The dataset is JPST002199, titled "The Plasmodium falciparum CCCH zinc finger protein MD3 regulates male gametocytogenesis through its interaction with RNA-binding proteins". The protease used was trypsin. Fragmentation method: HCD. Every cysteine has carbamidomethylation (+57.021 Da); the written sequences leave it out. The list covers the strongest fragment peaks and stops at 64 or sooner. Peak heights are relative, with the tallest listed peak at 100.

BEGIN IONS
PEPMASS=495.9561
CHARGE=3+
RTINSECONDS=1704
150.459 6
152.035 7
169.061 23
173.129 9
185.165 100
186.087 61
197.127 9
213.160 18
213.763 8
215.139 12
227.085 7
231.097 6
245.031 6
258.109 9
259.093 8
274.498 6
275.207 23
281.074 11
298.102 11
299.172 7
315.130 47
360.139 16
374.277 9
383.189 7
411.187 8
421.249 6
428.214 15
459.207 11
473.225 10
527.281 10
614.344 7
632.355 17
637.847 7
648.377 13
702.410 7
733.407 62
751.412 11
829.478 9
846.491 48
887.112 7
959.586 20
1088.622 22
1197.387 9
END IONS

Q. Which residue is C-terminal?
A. Lysine (K).

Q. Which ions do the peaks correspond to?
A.
185.165,a2
186.087,internal GQ
197.127,internal IT-H2O
213.160,b2
215.139,internal IT
231.097,internal TE
258.109,internal QE
259.093,internal EE
275.207,y2
299.172,internal IGQ
315.130,internal GQE
360.139,internal TEE
374.277,y3
428.214,internal IGQE
459.207,internal TEEV
473.225,internal ITEE
527.281,b5
614.344,y5-H2O
632.355,y5
733.407,y6
829.478,y7-NH3
846.491,y7
959.586,y8
1088.622,y9

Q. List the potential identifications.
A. {"VIGQEIITEEVKK": "99%"}

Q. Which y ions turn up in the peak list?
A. y2, y3, y5, y6, y7, y8 and y9.

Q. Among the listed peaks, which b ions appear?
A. b2 and b5.

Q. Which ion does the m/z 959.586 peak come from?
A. m/z 959.586 corresponds to y8, i.e. the last 8 residues (IITEEVKK), charge 1+.

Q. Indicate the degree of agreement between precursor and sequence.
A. Taking 495.9556 as the calculated m/z, the error equals +1.0 ppm.